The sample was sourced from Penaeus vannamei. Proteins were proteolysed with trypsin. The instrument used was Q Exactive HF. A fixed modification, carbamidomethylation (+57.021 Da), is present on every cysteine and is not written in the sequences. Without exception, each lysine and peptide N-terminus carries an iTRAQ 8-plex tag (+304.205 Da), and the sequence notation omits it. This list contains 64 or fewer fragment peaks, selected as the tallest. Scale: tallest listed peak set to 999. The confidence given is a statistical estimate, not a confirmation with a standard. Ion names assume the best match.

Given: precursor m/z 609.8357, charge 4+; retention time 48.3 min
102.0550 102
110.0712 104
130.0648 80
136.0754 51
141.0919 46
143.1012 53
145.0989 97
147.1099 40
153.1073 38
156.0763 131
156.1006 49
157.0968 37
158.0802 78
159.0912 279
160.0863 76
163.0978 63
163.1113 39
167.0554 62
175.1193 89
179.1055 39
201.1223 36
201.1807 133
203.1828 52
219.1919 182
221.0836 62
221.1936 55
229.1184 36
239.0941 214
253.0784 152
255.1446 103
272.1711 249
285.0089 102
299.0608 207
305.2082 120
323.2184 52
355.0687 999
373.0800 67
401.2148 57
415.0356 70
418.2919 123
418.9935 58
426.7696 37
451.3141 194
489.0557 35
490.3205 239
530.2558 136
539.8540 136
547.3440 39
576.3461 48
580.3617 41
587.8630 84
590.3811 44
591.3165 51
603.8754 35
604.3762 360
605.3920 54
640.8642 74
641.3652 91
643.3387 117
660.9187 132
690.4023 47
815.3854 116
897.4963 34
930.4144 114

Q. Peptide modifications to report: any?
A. None to report.

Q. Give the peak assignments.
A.
* 175.1193 = y1 +R
* 272.1711 = y2 +P
* 401.2148 = y3 +E
* 530.2558 = y4 +E
* 643.3387 = y5 +L
* 815.3854 = y7 +GD
* 930.4144 = y8 +D
* 418.2919 = b1 +I
* 547.3440 = b2 +E
* 490.3205 = b3++ +K
* 539.8540 = b4++ +V
* 604.3762 = b5++ +E
* 660.9187 = b6++ +L
* 897.4963 = b10++
* 255.1446 = y2-NH3
* 102.0550 = Imm-E
* 159.0912 = Imm-W

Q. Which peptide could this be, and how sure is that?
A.
- IEKVELWDGDLEEPR, firm

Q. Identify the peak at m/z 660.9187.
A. For m/z 660.9187, the assignment is b6++: the first 6 residues (IEKVEL), charge 2+.

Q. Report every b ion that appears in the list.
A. b1, b2, b3, b4, b5, b6 and b10.

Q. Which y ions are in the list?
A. y1, y2, y3, y4, y5, y7 and y8.